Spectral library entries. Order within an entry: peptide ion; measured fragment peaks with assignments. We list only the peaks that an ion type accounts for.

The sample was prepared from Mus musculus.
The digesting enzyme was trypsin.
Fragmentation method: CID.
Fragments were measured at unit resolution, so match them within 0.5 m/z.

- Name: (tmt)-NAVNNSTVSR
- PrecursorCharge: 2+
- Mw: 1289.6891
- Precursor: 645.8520
#MZ,Abund,label
316.15,3,a1
344.19,12,b1
387.17,5,a2
415.17,13,b2
462.15,2,y4
514.23,14,b3
515.30,1,b3+i
549.00,2,y5
628.17,20,b4
637.07,100,p-H2O(2+)
663.02,4,y6
742.22,6,b5
743.23,1,b5+i
760.05,2,y7-NH3
777.10,12,y7
829.18,5,b6
876.18,15,y8
930.30,10,b7
947.25,16,y9
948.42,1,y9+i
1029.34,12,b8
1098.33,2,b9-H2O
1116.33,8,b9
1117.24,3,b9+i
P(correct): 99%